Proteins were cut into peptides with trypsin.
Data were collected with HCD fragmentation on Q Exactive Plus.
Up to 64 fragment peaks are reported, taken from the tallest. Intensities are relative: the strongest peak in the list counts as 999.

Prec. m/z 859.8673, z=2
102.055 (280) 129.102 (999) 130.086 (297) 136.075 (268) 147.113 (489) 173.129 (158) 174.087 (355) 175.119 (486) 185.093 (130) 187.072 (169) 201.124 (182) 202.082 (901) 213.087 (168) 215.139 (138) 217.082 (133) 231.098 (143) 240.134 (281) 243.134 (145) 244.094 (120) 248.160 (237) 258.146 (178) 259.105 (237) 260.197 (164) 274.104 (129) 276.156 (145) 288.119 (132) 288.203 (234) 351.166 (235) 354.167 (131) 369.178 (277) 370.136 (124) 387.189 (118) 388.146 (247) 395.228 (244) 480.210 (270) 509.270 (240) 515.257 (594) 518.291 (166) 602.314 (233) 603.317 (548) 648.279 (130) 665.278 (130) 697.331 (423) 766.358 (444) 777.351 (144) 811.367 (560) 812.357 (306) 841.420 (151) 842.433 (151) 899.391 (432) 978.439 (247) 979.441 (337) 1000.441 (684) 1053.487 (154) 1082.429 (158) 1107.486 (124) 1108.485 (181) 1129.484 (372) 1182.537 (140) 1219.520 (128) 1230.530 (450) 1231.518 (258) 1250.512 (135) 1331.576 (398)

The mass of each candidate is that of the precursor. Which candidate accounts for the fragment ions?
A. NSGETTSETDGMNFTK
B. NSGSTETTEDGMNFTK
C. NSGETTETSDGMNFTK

Option C, NSGETTETSDGMNFTK.

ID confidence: 99%
Fragment matches:
  147.113 y1
  248.160 y2
  395.228 y3
  509.270 y4
  697.331 y6
  812.357 y7
  899.391 y8
  1000.441 y9
  1129.484 y10
  1230.530 y11
  1331.576 y12
  202.082 b2
  259.105 b3
  388.146 b4
  129.102 y1-H2O
  130.086 y1-NH3
  370.136 b4-H2O
  174.087 a2
  274.104 internal SGE
  288.119 internal GET
  102.055 E immonium